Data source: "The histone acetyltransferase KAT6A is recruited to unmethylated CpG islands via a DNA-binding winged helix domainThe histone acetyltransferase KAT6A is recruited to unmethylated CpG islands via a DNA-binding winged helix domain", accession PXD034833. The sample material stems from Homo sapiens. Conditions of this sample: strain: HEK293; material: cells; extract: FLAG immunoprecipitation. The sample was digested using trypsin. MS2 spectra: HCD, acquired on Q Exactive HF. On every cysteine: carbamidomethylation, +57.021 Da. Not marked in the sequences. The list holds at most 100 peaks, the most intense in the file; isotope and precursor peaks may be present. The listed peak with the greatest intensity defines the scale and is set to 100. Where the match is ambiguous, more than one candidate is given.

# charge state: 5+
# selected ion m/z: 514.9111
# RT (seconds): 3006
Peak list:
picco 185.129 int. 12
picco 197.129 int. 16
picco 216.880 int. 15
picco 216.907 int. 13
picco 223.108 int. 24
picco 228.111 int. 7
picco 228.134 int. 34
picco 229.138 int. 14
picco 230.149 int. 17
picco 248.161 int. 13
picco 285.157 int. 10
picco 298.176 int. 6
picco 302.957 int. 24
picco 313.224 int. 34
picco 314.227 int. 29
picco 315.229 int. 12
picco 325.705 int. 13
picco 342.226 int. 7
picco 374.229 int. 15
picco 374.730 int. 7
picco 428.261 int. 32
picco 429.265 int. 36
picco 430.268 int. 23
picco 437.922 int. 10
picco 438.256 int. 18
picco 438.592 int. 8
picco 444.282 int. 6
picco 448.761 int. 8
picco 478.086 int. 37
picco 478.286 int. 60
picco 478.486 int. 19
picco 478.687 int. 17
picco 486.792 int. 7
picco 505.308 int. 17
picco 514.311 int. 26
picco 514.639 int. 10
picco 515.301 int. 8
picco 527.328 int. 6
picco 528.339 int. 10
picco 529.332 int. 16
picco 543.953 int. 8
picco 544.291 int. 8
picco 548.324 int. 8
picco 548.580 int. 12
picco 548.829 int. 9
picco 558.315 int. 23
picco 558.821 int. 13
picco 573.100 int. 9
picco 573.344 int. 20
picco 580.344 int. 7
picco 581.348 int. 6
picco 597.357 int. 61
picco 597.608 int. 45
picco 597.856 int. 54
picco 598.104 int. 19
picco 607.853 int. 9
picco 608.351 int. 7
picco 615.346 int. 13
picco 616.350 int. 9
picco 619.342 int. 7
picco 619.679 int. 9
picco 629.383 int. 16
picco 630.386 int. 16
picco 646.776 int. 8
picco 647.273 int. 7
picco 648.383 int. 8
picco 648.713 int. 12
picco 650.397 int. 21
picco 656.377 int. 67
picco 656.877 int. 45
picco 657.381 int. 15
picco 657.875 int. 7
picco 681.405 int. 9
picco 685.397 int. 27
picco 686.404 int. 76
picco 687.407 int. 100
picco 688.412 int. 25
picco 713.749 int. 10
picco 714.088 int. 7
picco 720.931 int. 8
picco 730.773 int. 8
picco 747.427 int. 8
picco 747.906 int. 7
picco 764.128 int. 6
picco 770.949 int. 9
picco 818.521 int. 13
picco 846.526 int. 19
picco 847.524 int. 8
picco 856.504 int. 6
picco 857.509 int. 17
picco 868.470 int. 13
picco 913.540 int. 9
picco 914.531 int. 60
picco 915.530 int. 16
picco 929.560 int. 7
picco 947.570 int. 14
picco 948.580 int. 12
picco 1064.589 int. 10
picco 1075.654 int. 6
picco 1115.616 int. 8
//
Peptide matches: {"AIPVTRPVPVTKPVTVSRPMPVTK": 0.90}
PTMs: none; Calculated monoisotopic mass: 2569.5142 Da; Precursor error: +1.9 ppm; Matched intensity: 23%; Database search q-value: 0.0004; Taxon: Homo sapiens
Ions assigned: 185.129 -> b2, 230.149 -> y2-H2O, 248.161 -> y2, 437.922 -> y12+++, 444.282 -> y4, 478.086 -> y22^5, 478.286 -> y22^5 isotope, 478.486 -> y22^5 2nd isotope, 478.687 -> y22^5 3rd isotope, 558.315 -> y10++, 558.821 -> y10++ isotope, 607.853 -> y11++, 608.351 -> y11++ isotope, 656.377 -> y12++, 656.877 -> y12++ isotope, 657.381 -> y12++ 2nd isotope, 730.773 -> y20+++, 770.949 -> y14++, 857.509 -> precursor+++, 1115.616 -> y10